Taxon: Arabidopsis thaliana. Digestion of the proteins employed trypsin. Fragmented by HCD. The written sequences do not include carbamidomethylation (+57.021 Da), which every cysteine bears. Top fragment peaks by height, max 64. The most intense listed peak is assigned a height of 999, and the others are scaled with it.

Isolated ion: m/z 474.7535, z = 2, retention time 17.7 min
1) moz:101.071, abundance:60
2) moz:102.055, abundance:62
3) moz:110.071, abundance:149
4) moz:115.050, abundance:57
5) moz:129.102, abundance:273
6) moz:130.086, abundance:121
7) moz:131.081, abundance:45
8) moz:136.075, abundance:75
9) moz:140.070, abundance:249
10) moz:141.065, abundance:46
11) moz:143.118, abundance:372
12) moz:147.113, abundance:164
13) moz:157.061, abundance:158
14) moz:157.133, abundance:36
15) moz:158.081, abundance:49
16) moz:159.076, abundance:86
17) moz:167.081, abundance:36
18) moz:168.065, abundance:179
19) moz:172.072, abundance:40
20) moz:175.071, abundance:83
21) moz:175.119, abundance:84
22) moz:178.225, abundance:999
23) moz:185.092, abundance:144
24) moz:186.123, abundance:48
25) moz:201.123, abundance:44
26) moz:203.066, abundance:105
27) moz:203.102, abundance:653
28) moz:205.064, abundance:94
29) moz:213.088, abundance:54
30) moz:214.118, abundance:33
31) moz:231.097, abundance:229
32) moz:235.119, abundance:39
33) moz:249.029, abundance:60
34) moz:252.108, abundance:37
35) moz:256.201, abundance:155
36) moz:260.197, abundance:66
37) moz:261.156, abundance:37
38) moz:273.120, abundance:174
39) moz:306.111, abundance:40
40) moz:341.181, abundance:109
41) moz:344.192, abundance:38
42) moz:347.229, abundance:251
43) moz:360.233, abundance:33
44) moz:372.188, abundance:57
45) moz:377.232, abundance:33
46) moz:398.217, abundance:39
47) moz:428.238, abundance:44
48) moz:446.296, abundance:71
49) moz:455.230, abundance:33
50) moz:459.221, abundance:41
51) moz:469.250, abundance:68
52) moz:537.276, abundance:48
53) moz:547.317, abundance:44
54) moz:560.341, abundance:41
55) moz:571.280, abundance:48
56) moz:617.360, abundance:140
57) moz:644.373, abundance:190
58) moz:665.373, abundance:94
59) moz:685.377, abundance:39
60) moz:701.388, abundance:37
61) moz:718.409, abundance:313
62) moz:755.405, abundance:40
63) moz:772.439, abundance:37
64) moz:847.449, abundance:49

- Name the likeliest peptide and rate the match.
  {"TETGNVSLK": "99%"}

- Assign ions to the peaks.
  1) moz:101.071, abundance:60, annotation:?
2) moz:102.055, abundance:62, annotation:imm E
3) moz:110.071, abundance:149, annotation:?
4) moz:115.050, abundance:57, annotation:?
5) moz:129.102, abundance:273, annotation:y1-H2O
6) moz:130.086, abundance:121, annotation:y1-NH3
7) moz:131.081, abundance:45, annotation:?
8) moz:136.075, abundance:75, annotation:?
9) moz:140.070, abundance:249, annotation:?
10) moz:141.065, abundance:46, annotation:?
11) moz:143.118, abundance:372, annotation:?
12) moz:147.113, abundance:164, annotation:y1
13) moz:157.061, abundance:158, annotation:?
14) moz:157.133, abundance:36, annotation:?
15) moz:158.081, abundance:49, annotation:?
16) moz:159.076, abundance:86, annotation:?
17) moz:167.081, abundance:36, annotation:?
18) moz:168.065, abundance:179, annotation:?
19) moz:172.072, abundance:40, annotation:?
20) moz:175.071, abundance:83, annotation:?
21) moz:175.119, abundance:84, annotation:?
22) moz:178.225, abundance:999, annotation:?
23) moz:185.092, abundance:144, annotation:?
24) moz:186.123, abundance:48, annotation:?
25) moz:201.123, abundance:44, annotation:?
26) moz:203.066, abundance:105, annotation:?
27) moz:203.102, abundance:653, annotation:a2
28) moz:205.064, abundance:94, annotation:?
29) moz:213.088, abundance:54, annotation:b2-H2O
30) moz:214.118, abundance:33, annotation:?
31) moz:231.097, abundance:229, annotation:b2
32) moz:235.119, abundance:39, annotation:?
33) moz:249.029, abundance:60, annotation:?
34) moz:252.108, abundance:37, annotation:?
35) moz:256.201, abundance:155, annotation:?
36) moz:260.197, abundance:66, annotation:y2
37) moz:261.156, abundance:37, annotation:?
38) moz:273.120, abundance:174, annotation:int TGN
39) moz:306.111, abundance:40, annotation:?
40) moz:341.181, abundance:109, annotation:?
41) moz:344.192, abundance:38, annotation:?
42) moz:347.229, abundance:251, annotation:y3
43) moz:360.233, abundance:33, annotation:?
44) moz:372.188, abundance:57, annotation:int TGNV
45) moz:377.232, abundance:33, annotation:?
46) moz:398.217, abundance:39, annotation:?
47) moz:428.238, abundance:44, annotation:?
48) moz:446.296, abundance:71, annotation:y4
49) moz:455.230, abundance:33, annotation:?
50) moz:459.221, abundance:41, annotation:?
51) moz:469.250, abundance:68, annotation:?
52) moz:537.276, abundance:48, annotation:?
53) moz:547.317, abundance:44, annotation:?
54) moz:560.341, abundance:41, annotation:y5
55) moz:571.280, abundance:48, annotation:?
56) moz:617.360, abundance:140, annotation:y6
57) moz:644.373, abundance:190, annotation:?
58) moz:665.373, abundance:94, annotation:?
59) moz:685.377, abundance:39, annotation:?
60) moz:701.388, abundance:37, annotation:y7-NH3
61) moz:718.409, abundance:313, annotation:y7
62) moz:755.405, abundance:40, annotation:?
63) moz:772.439, abundance:37, annotation:?
64) moz:847.449, abundance:49, annotation:y8

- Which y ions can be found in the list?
  y1, y2, y3, y4, y5, y6, y7 and y8.

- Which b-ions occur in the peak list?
  b2.